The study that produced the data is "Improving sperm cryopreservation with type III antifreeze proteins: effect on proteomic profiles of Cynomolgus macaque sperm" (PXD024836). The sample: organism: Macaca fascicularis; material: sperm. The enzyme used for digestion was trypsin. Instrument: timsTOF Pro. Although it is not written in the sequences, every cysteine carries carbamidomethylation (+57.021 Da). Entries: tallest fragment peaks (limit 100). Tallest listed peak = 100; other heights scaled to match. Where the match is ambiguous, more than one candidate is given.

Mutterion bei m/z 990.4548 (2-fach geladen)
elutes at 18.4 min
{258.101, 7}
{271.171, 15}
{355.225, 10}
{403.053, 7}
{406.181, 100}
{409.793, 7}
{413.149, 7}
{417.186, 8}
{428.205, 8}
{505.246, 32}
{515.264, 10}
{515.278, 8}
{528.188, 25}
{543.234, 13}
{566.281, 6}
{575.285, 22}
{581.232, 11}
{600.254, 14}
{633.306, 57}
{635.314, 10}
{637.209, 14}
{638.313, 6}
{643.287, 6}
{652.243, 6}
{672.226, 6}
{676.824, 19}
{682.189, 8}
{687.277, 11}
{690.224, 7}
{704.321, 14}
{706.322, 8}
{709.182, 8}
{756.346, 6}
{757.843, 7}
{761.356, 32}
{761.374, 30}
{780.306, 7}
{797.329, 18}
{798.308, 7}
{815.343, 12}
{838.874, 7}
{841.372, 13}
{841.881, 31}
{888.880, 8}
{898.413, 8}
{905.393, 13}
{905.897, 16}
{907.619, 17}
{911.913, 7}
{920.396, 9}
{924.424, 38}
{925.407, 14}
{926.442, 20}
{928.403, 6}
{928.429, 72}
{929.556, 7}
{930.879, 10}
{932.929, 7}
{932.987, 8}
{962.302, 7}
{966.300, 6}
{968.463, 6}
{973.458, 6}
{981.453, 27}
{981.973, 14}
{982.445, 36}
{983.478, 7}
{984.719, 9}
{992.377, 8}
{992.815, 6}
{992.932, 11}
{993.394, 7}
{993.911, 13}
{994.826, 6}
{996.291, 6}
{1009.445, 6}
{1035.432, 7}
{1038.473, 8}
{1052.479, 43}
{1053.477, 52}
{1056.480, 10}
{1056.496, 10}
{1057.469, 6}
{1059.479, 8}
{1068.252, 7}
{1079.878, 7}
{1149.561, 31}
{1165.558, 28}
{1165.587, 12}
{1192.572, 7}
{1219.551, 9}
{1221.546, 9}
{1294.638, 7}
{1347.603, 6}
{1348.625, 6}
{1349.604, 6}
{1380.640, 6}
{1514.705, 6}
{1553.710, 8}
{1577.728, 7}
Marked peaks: a3 271.171; y3 406.181; b4 428.205; y4 505.246; b5 543.234; b6 600.254; y5 633.306; b7 687.277; y6 761.374; b8-H2O 797.329; b8-NH3 798.308; b8 815.343; y14(2+) 841.372; y15(2+) 905.393; y15(2+) isotope 905.897; y7 924.424; b9 928.429; prec-H2O(2+) 981.453; b10-H2O 1038.473; y8 1052.479; y8 isotope 1053.477; b10 1056.496; y9 1165.558; b11 1219.551; b12 1347.603; y11 1380.640
Candidates, best first:
1. VAQEDGSQIQYQQVCAR, probability 99%
Modified residues: only the fixed ones; Monoisotopic mass: 1978.9167 Da; Explained intensity: 47%; Measured neutral mass: 1978.895 Da; Residues the ladder does not order: V1-A2, C15-R17